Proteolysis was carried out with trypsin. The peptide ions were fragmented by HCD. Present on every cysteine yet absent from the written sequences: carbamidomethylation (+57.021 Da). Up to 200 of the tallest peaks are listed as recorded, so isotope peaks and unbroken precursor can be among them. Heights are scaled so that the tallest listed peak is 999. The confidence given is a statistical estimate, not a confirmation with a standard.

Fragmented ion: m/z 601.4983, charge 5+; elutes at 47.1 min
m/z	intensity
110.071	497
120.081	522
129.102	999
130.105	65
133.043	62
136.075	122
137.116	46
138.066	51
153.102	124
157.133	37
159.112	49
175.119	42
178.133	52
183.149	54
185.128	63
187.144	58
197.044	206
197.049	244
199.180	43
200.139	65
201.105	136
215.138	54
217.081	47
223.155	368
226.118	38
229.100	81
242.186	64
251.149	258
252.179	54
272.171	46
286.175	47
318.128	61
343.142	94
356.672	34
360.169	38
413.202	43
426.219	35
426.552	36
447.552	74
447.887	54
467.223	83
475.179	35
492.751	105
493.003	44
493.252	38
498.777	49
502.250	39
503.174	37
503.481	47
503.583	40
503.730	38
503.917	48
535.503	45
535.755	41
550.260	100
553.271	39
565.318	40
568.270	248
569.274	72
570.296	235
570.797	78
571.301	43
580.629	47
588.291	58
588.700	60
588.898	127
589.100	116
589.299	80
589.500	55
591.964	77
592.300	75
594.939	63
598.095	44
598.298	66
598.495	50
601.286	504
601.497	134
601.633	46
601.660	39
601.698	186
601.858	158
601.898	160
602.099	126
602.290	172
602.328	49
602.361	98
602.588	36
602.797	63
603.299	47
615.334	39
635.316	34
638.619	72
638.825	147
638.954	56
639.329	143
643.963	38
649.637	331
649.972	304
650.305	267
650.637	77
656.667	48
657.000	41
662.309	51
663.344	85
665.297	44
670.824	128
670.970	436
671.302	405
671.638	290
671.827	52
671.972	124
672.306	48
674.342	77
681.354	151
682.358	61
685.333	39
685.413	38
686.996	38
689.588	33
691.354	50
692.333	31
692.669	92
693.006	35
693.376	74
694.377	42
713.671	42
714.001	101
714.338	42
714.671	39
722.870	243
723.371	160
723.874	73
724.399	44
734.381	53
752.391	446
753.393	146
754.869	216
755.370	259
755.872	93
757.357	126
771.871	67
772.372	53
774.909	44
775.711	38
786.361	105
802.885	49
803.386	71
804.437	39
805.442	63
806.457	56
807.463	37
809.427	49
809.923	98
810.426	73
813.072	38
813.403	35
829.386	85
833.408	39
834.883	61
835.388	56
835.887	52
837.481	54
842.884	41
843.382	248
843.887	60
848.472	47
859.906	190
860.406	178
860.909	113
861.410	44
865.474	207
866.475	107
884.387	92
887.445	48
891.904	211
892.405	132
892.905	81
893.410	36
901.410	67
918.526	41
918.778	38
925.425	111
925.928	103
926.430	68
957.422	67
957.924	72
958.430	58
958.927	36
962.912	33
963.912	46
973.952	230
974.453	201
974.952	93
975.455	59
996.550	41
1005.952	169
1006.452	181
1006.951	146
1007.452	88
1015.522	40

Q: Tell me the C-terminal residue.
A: R, that is, arginine.

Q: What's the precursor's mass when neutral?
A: The value is 3002.455 Da, the product of (m/z − 1.00728) and 5.

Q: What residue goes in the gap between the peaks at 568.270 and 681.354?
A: The match is leucine or isoleucine (L/I): gap 113.084, residue mass 113.084.

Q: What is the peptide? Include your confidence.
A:
1. HITDTLALKPMNCPAHCLM[+15.9949]FAHRPR: near certain, 99%

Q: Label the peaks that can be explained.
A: y1 (175.119) | y2 (272.171) | y10++ (670.824) | y10+++ (447.552) | y12++ (754.869) | y12+++ (503.583) | y13++ (834.883) | y14++ (891.904) | y14+++ (594.939) | y15++ (957.422) | y15+++ (638.619) | y16++ (1005.952) | y16+++ (670.970) | y17+++ (713.671) | b2 (251.149) | b4 (467.223) | b5 (568.270) | b6 (681.354) | b7 (752.391) | b8 (865.474) | y7-CH4SO (866.475) | y10-CH4SO++ (638.825) | y10-NH3++ (662.309) | y12-CH4SO++ (722.870) | y13-CH4SO++ (802.885) | y14-CH4SO++ (859.906) | y15-CH4SO++ (925.425) | y16-CH4SO++ (973.952) | b5-H2O (550.260) | b6-H2O (663.344) | b7-H2O (734.381) | a2 (223.155) | a7 (724.399) | a8 (837.481) | precursor-CH4SO^5 (588.700) | precursor-NH3^5 (598.095) | precursor^5 (601.497) | int(TLA) (286.175) | int(TDT) (318.128) | int(PMN) (343.142) | int(PMNC) (503.174) | immonium H (110.071) | immonium F (120.081) | immonium C(cam) (133.043) | y10+++ isotope (447.887) | y12+++ isotope (503.917) | b5 isotope (569.274) | precursor-CH4SO^5 isotope (588.898) | precursor-CH4SO^5 2nd isotope (589.100) | precursor-CH4SO^5 3rd isotope (589.299) | precursor-NH3^5 isotope (598.298) | precursor-NH3^5 2nd isotope (598.495) | precursor^5 isotope (601.698) | precursor^5 2nd isotope (601.898) | precursor^5 3rd isotope (602.099) | y15+++ isotope (638.954) | y10-CH4SO++ isotope (639.329) | y16+++ isotope (671.302) | y16+++ 2nd isotope (671.638) | y16+++ 3rd isotope (671.972) | b6 isotope (682.358) | y17+++ isotope (714.001) | y17+++ 2nd isotope (714.338) | y17+++ 3rd isotope (714.671) | y12-CH4SO++ isotope (723.371) | y12-CH4SO++ 2nd isotope (723.874) | b7 isotope (753.393) | y12++ isotope (755.370) | y12++ 2nd isotope (755.872) | y13-CH4SO++ isotope (803.386) | y13++ isotope (835.388) | y13++ 2nd isotope (835.887) | y14-CH4SO++ isotope (860.406) | y14-CH4SO++ 2nd isotope (860.909) | y14-CH4SO++ 3rd isotope (861.410) | y14++ isotope (892.405) | y14++ 2nd isotope (892.905) | y14++ 3rd isotope (893.410) | y15-CH4SO++ isotope (925.928) | y15-CH4SO++ 2nd isotope (926.430) | y15++ isotope (957.924) | y15++ 2nd isotope (958.430) | y15++ 3rd isotope (958.927) | y16-CH4SO++ isotope (974.453) | y16-CH4SO++ 2nd isotope (974.952) | y16-CH4SO++ 3rd isotope (975.455) | y16++ isotope (1006.452) | y16++ 2nd isotope (1006.951) | y16++ 3rd isotope (1007.452)

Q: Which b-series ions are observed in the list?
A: b2, b4, b5, b6, b7 and b8.